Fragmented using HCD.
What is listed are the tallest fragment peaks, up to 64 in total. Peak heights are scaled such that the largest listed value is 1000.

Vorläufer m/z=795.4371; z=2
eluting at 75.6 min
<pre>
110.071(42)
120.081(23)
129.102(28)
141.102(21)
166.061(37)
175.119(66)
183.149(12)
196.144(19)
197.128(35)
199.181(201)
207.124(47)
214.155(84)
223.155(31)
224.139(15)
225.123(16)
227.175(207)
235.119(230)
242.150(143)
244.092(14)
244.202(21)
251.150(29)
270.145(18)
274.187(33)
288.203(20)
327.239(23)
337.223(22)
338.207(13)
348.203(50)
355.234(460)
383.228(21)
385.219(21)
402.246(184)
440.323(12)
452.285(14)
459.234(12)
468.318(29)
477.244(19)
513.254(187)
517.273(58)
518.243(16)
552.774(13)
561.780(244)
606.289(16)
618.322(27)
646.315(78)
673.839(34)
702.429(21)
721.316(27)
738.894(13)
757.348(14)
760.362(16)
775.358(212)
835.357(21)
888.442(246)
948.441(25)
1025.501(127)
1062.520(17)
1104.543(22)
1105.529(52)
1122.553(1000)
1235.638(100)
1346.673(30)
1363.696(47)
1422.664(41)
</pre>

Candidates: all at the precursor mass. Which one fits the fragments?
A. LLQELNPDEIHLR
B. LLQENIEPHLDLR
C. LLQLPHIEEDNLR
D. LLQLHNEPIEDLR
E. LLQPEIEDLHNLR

Option C: LLQLPHIEEDNLR. Tally of matched b and y ions: 8 for A, 8 for B, 19 for C, 11 for D and 10 for E.

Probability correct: 99%
Annotated peaks: imm H (110.071), y1 (175.119), a2 (199.181), internal-PH-CO (207.124), internal-LQ-CO (214.155), internal-HI-CO (223.155), b2 (227.175), internal-PH (235.119), internal-LQ (242.150), internal-HI (251.150), y2 (288.203), a3 (327.239), b3-H2O (337.223), b3-NH3 (338.207), internal-LPH (348.203), b3 (355.234), y3-NH3 (385.219), y3 (402.246), a4 (440.323), internal-LQLP (452.285), b4 (468.318), internal-PHIE (477.244), y8^2+ (513.254), y4 (517.273), y9-H2O^2+ (552.774), y9^2+ (561.780), internal-PHIEE (606.289), y10^2+ (618.322), y5 (646.315), y11-NH3^2+ (673.839), b6 (702.429), internal-PHIEED (721.316), y12^2+ (738.894), y6-H2O (757.348), y6 (775.358), y7 (888.442), y8 (1025.501), y9-H2O (1104.543), y9-NH3 (1105.529), y9 (1122.553), y10 (1235.638), y11-NH3 (1346.673), y11 (1363.696)